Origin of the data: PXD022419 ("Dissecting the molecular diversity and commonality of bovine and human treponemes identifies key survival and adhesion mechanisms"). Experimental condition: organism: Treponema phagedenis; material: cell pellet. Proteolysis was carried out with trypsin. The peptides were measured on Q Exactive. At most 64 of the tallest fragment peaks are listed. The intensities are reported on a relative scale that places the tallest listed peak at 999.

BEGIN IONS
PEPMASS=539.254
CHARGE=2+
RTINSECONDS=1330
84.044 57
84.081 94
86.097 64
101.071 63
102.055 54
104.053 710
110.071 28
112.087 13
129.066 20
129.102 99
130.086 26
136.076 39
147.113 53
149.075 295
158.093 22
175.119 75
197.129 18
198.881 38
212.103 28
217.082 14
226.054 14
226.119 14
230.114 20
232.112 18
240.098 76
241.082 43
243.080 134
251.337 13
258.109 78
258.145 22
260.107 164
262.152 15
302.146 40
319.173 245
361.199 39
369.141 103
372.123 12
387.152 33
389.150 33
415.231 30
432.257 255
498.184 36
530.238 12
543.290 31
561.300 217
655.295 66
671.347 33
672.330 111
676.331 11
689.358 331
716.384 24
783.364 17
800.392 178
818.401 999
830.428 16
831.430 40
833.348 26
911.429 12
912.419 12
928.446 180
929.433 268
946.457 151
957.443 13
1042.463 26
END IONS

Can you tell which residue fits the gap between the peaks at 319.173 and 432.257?
Gap of 113.084 observed, consistent with residue mass 113.084 for leucine or isoleucine (L/I).

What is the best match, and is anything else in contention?
MQEQEIGSR - 0.99

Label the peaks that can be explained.
y1 +R	175.119
y2 +S	262.152
y3 +G	319.173
y4 +I	432.257
y5 +E	561.300
y6 +Q	689.358
y7 +E	818.401
y8 +Q	946.457
b2 +MQ	260.107
b3 +E	389.150
y1-NH3	158.093
y3-NH3	302.146
y4-NH3	415.231
y5-H2O	543.290
y6-H2O	671.347
y6-NH3	672.330
y7-H2O	800.392
y8-H2O	928.446
y8-NH3	929.433
b2-NH3	243.080
b3-NH3	372.123
a2	232.112
int QE-CO	230.114
int QE-H2O	240.098
int QE	258.109
int IGS	258.145
int EQE-H2O	369.141
int EQE	387.152
imm. E-H2O	84.044
imm. L/I	86.097
imm. Q	101.071
imm. E	102.055
imm. M	104.053
imm. R-NH3	112.087